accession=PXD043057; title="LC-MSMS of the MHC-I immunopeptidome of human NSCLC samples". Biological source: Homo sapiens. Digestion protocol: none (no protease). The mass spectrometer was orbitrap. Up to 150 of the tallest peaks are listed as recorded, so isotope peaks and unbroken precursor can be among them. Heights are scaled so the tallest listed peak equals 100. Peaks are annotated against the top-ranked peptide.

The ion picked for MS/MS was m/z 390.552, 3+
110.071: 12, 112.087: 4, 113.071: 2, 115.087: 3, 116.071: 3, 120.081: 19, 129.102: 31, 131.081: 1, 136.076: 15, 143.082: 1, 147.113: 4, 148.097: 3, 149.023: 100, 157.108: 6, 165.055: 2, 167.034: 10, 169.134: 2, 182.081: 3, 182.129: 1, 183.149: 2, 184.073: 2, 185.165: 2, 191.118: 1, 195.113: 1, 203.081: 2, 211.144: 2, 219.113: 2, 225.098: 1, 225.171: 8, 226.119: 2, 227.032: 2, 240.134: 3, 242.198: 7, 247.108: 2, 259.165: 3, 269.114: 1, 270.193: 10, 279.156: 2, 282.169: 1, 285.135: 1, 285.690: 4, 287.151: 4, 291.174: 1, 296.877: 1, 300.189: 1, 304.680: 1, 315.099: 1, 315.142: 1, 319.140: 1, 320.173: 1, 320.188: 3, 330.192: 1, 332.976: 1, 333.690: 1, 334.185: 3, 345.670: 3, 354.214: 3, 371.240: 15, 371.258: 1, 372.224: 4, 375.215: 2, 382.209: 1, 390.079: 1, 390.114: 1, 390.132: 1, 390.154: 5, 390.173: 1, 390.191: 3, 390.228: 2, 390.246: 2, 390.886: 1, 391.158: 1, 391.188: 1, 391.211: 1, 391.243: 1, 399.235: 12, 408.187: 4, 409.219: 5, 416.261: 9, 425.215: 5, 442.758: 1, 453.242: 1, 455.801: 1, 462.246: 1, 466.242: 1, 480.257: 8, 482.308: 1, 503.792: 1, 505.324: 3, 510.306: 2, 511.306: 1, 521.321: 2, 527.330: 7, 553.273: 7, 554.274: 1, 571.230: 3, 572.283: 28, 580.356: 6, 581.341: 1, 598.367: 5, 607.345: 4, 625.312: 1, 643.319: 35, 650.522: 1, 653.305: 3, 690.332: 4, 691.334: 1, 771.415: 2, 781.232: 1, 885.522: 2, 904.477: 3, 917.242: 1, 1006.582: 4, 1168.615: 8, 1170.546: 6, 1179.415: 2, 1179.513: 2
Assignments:
| m/z | ion |
|---|---|
| 643.319 | y5 |
| 572.283 | y4 |
| 120.081 | immonium F |
| 371.240 | a3 |
| 136.076 | immonium Y |
| 399.235 | b3 |
| 270.193 | b2 |
| 527.330 | b4 |
| 242.198 | a2 |
| 580.356 | b5-H2O |
| 598.367 | b5 |
| 425.215 | y3 |
| 112.087 | immonium R-NH3 |
| 408.187 | y3-NH3 |
| 182.081 | y1 |
| 771.415 | y6 |
| 375.215 | internal AFR |
| 510.306 | b4-NH3 |
| 191.118 | b3-H2O++ |
| 291.174 | b5-NH3++ |
| 269.114 | y2 |
| 382.209 | b3-NH3 |
| 581.341 | b5-NH3 |
| 462.246 | internal AFRS |
| 442.758 | b7-NH3++ |
| 625.312 | y5-H2O |
| 554.274 | y4-H2O |
| 391.211 | internal FRS |
| 511.306 | b4-NH3 iso1 |
Peptide call: RLEKAFRSY
Reliability: 0.99
Modifications: none
Theoretical neutral mass: 1168.6353 Da
Intensity explained: 35%
Bond coverage: 7 of 8
Taxon: Homo sapiens
Precursor neutral mass: 1168.634 Da
Order taken from the database: R1-L2